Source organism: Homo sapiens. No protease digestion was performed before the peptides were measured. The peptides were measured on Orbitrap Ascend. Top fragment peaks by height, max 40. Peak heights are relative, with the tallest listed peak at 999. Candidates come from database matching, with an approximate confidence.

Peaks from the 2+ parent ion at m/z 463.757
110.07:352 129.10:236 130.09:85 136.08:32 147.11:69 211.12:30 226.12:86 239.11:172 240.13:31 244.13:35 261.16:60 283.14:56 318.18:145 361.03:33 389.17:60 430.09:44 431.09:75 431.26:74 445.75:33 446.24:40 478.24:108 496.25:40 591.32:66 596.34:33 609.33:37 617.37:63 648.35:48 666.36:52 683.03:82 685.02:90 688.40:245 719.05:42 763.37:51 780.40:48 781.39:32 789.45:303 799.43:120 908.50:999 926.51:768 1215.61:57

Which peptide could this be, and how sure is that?
1. HTASVIGNK: secure

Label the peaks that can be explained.
147.11 y1, 261.16 y2, 318.18 y3, 431.26 y4, 617.37 y6, 688.40 y7, 789.45 y8, 239.11 b2, 496.25 b5, 609.33 b6, 666.36 b7, 780.40 b8, 129.10 y1-H2O, 130.09 y1-NH3, 244.13 y2-NH3, 478.24 b5-H2O, 591.32 b6-H2O, 648.35 b7-H2O, 763.37 b8-NH3, 211.12 a2, 926.51 p, 110.07 immonium H

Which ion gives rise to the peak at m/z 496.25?
m/z 496.25 is identified as b5, representing the first 5 residues (HTASV), charge 1+.